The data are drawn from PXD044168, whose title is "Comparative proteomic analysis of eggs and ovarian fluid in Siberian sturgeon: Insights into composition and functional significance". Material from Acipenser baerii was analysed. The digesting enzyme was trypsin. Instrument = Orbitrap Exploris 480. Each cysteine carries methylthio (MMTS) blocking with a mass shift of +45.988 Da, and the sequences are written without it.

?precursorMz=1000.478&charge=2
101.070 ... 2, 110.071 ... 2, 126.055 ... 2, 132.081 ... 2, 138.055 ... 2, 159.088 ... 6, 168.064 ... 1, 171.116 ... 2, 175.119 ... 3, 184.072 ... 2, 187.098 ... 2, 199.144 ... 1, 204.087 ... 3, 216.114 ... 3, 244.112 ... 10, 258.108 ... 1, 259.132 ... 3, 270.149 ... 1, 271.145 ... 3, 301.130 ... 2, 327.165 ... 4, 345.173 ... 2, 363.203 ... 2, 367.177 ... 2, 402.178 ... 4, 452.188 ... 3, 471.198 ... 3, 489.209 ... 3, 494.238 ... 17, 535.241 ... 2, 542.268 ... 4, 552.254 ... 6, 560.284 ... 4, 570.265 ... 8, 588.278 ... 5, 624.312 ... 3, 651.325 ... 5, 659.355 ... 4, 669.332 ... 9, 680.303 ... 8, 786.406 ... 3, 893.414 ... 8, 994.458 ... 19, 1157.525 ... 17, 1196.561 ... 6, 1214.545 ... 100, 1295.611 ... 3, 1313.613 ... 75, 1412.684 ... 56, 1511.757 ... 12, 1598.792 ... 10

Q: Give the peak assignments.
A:
175.119	y(1)
199.144	int. VV
216.114	a(2)
301.130	b(3)
363.203	y(3)
402.178	b(4)
471.198	b(5)-H2O
489.209	b(5)
494.238	y(4)
560.284	a(6)
570.265	b(6)-H2O
588.278	b(6)
669.332	b(7)-H2O
680.303	y(6)
893.414	y(8)
994.458	y(9)
1157.525	y(10)
1214.545	y(11)
1295.611	y(12)-H2O
1313.613	y(12)
1412.684	y(13)
1511.757	y(14)
1598.792	y(15)

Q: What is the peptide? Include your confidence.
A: GWGTSVVVGYTNVADMSTR
P(correct): 0.99

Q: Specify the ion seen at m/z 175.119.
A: The m/z 175.119 peak is y(1), meaning the last residue (R), charge 1+.

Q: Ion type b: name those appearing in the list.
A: b3, b4, b5 and b6.

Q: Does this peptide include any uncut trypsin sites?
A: None were missed.

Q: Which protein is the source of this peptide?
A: Alcohol dehydrogenase class-3 (EOD39_21395, A0A444USW1, Acipenser ruthenus), residues 298 to 316; it is shared, with other genes numbering 2.